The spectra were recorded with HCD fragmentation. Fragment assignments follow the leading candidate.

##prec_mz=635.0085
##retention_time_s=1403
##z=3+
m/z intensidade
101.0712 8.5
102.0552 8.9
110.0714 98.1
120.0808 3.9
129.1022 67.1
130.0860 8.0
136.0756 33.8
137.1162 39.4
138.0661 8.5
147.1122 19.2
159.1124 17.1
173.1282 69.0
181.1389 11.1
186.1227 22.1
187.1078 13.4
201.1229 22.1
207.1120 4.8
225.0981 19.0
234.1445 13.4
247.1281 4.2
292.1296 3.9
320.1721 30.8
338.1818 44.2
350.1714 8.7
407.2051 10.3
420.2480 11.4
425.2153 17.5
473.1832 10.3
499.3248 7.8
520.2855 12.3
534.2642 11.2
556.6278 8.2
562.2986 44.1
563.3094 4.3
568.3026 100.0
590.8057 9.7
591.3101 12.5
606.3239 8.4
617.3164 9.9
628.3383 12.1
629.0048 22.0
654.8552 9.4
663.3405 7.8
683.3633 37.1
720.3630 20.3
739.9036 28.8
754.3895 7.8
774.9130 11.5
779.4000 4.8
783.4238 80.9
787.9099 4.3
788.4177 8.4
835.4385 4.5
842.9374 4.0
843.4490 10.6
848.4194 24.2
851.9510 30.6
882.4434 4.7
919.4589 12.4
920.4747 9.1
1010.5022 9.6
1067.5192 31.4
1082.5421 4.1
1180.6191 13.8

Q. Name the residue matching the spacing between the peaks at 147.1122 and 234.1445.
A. The gap amounts to 87.0323; the matching residue is serine (S) at residue mass 87.0320.

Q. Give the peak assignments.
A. 147.1122 = y1, 234.1445 = y2, 754.3895 = y6, 882.4434 = y7, 1010.5022 = y9, 1067.5192 = y10, 534.2642 = y10++, 1180.6191 = y11, 590.8057 = y11++, 654.8552 = y12++, 683.3633 = y13++, 739.9036 = y14++, 783.4238 = y15++, 851.9510 = y16++, 568.3026 = y16+++, 201.1229 = b2, 338.1818 = b3, 425.2153 = b4, 835.4385 = b16++, 129.1022 = y1-H2O, 130.0860 = y1-NH3, 774.9130 = y15-NH3++, 842.9374 = y16-H2O++, 843.4490 = y16-NH3++, 320.1721 = b3-H2O, 407.2051 = b4-H2O, 520.2855 = b5-H2O, 173.1282 = a2, 629.0048 = precursor-H2O+++, 186.1227 = internal GK, 225.0981 = internal HS, 101.0712 = imm. Q, 110.0714 = imm. H, 136.0756 = imm. Y, 591.3101 = y11++ isotope

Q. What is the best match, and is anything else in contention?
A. SLHSIGKIGGAQNRSYSK (firm)